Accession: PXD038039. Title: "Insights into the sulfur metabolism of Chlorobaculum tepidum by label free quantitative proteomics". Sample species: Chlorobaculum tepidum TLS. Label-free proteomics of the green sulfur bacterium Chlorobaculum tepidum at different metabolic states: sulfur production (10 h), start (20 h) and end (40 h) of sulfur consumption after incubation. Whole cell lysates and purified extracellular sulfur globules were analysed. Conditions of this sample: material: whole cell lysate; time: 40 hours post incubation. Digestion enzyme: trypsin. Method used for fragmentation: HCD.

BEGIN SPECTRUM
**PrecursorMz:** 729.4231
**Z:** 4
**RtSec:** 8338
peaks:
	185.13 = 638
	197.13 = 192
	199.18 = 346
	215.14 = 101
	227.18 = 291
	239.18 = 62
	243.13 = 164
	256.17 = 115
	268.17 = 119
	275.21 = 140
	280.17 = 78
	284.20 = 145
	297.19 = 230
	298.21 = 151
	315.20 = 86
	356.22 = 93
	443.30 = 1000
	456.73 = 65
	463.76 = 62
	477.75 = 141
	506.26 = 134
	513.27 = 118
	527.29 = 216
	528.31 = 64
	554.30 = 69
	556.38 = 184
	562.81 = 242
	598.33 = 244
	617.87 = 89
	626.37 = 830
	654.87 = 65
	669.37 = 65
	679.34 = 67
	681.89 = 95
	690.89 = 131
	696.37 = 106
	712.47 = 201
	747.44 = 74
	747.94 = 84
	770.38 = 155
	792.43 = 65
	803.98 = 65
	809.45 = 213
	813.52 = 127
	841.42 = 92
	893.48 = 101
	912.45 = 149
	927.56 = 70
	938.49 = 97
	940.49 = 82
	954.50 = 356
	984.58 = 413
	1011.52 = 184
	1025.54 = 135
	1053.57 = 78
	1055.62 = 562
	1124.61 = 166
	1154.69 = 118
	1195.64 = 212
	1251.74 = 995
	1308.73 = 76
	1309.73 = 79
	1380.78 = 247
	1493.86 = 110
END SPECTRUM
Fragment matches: [(275.21, "y_2"), (443.30, "y_4"), (556.38, "y_5"), (712.47, "y_7"), (813.52, "y_8"), (927.56, "y_9"), (984.58, "y_10"), (1055.62, "y_11"), (528.31, "y_11 2+"), (1154.69, "y_12"), (1251.74, "y_13"), (626.37, "y_13 2+"), (1380.78, "y_14"), (690.89, "y_14 2+"), (1493.86, "y_15"), (747.44, "y_15 2+"), (803.98, "y_16 2+"), (185.13, "b_2"), (284.20, "b_3"), (954.50, "b_9"), (477.75, "b_9 2+"), (1053.57, "b_10"), (1124.61, "b_11"), (562.81, "b_11 2+"), (1195.64, "b_12"), (598.33, "b_12 2+"), (1308.73, "b_13"), (654.87, "b_13 2+"), (617.87, "y_13-NH3 2+"), (681.89, "y_14-H2O 2+"), (554.30, "b_11-NH3 2+"), (197.13, "PV internal"), (199.18, "II-CO internal"), (215.14, "IE-CO internal"), (227.18, "II internal"), (243.13, "IE internal"), (256.17, "AAI internal"), (268.17, "PVA internal"), (297.19, "PAK internal"), (298.21, "AII internal"), (356.22, "IIE internal"), (747.94, "y_15 2+ 13C"), (1309.73, "b_13 13C")]
Suggested sequence: AIVNENKGQVAAIIIEPVAGNTGVIPAKK (99%)
Modified residues: none | Elemental formula: C130H224N36O39 | Calculated monoisotopic mass: 2913.6651 Da | Backbone bonds with an ion: 19 of 28 | Source protein: Glutamate-1-semialdehyde 2,1-aminomutase (hemL, Q8KAQ7) | Protein positions: 193-221